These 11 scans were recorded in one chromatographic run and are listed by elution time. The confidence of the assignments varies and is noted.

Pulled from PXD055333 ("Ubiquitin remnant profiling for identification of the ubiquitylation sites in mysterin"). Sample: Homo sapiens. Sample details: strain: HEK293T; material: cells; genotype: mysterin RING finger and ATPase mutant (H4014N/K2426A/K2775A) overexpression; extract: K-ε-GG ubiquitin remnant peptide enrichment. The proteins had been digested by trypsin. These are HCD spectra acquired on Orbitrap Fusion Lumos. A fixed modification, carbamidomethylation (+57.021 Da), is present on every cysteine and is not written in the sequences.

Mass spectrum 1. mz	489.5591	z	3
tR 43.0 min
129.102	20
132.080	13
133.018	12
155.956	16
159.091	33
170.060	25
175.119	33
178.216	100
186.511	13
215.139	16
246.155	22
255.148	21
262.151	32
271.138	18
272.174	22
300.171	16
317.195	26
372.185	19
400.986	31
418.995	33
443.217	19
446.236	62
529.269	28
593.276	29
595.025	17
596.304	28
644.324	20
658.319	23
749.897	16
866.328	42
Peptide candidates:
  EK[GG]LEMEM[Oxidation]EAAR | 0.95
Order not shown by the fragments: E1-K2, L3-E6
Fragment matches: y4+ = 446.236, y1+ = 175.119, y5+ = 593.276, b4-H2O+ = 596.304, y5-CH4SO+ = 529.269, y3+ = 317.195, y6-CH4SO+ = 658.319, y2+ = 246.155, b2+ = 372.185, y3-NH3+ = 300.171

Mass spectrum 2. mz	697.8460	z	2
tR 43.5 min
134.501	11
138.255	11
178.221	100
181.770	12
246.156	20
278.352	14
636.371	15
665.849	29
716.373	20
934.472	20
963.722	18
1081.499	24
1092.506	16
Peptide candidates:
  K[GG]AM[Oxidation]FANQLDAR | 0.90
Order not shown by the fragments: K1-A2, F4-A5, N6-D9, A10-R11
Fragment matches: parent-CH4SO++ = 665.849, y9+ = 1081.499, y2+ = 246.156, y6+ = 716.373, y8+ = 934.472

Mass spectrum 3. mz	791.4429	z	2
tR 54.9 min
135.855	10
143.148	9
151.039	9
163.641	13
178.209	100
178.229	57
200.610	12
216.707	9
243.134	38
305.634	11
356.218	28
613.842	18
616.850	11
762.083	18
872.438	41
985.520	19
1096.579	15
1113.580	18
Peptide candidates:
  LEILQIHTK[GG]NMK | 0.80
  LEILQIHTKNMK[GG] | 0.10
Fragment matches (best match): y6+ = 872.438, b2+ = 243.134, b3+ = 356.218, y7+ = 985.520, y9++ = 613.842, y8+ = 1113.580

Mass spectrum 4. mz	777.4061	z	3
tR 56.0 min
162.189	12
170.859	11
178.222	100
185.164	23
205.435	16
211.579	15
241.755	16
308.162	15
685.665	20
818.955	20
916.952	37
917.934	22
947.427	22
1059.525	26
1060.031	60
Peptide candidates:
  VIWVK[GG]TPKPGYPSSEEPSSK | 0.45
  VIWVKTPK[GG]PGYPSSEEPSSK | 0.15
Fragment matches (best match): y18++ M+1 = 1060.031, y16++ = 916.952, y18++ = 1059.525, a2+ = 185.164, y9+ = 947.427, b14-H2O++ = 818.955

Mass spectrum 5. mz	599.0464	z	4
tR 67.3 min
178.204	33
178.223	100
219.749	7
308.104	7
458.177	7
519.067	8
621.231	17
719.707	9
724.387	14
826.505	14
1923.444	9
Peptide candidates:
  NPMDYPVEDAFCKPQLVK[GG]K | 0.55
Fragment matches: b5+ = 621.231, y6+ = 826.505, y11++ = 724.387, b4+ = 458.177

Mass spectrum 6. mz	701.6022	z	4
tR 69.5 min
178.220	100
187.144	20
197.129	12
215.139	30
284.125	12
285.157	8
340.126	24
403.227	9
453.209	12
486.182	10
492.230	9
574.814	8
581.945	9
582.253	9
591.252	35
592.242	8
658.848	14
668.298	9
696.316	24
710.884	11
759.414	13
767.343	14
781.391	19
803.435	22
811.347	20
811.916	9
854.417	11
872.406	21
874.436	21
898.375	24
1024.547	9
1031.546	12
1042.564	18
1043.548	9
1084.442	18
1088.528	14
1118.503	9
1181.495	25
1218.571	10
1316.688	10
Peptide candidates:
  EIGNLLHPSVPISNDEDVDNK[GG]VER | 0.90
Order not shown by the fragments: E1-I2, G3-V10, P11-I12, S13-E16, D17-V18, N20-K21, V22-R24
Fragment matches: a2+ = 215.139, y6+ = 874.436, y14++ = 872.406, b10-H2O+ = 1042.564, y8+ = 1088.528, y12++ = 767.343, y5+ = 759.414, y22+++ = 854.417, y14+++ = 581.945, y3+ = 403.227, b10-NH3+ = 1043.548, IGN internal = 285.157

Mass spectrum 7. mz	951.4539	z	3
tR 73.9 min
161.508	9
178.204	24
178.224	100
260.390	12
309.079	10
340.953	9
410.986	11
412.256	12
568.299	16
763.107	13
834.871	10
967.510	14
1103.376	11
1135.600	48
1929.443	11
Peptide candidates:
  [Gln->pyro-Glu]-QGEVSK[GG]AASADSTTEGTPADGFTVLSTK | 0.60
Fragment matches: y11+ = 1135.600, y11++ = 568.299, y9+ = 967.510

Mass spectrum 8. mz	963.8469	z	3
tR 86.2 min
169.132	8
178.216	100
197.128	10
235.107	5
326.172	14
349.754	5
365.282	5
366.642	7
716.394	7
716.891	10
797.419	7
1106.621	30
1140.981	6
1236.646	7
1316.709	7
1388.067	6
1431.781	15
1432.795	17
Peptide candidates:
  DFPVESVK[GG]LTEVPVEPVLTVHPESK | 0.60
Fragment matches: y10+ = 1106.621, y13+ M+1 = 1432.795, y13+ = 1431.781, PVE internal = 326.172, y13++ M+1 = 716.891, y13++ = 716.394, y12-H2O+ = 1316.709, y7+ = 797.419, a2+ = 235.107

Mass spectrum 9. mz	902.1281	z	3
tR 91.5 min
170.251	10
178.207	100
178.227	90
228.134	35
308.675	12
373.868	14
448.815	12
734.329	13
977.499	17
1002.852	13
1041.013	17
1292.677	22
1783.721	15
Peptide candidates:
  LNVGGALYYTTMQTLTK[GG]QDTMLK | 0.55
Fragment matches: b2+ = 228.134, y10+ = 1292.677, b18-NH3++ = 1041.013, y7+ = 977.499

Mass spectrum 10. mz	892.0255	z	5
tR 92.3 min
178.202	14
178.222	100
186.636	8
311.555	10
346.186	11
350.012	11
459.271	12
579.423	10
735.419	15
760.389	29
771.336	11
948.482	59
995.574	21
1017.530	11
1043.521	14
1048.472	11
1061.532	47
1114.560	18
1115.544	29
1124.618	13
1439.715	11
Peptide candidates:
  K[GG]CMLLPWAPTDMLDLSSCTPEPPAEHYQAILEENKEK | 0.60
Fragment matches: y16++ = 948.482, y18++ = 1061.532, b5+ = 760.389, b8+ = 1114.560, b7+ = 1043.521

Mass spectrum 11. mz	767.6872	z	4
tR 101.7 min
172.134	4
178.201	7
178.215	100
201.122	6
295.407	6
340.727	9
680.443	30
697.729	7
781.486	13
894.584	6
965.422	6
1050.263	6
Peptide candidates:
  VTLATLK[GG]MSVQPTVSLGGFEITPPVVLR | 0.60
Fragment matches: y6+ = 680.443, y7+ = 781.486, y6++ = 340.727, y8+ = 894.584, b2+ = 201.122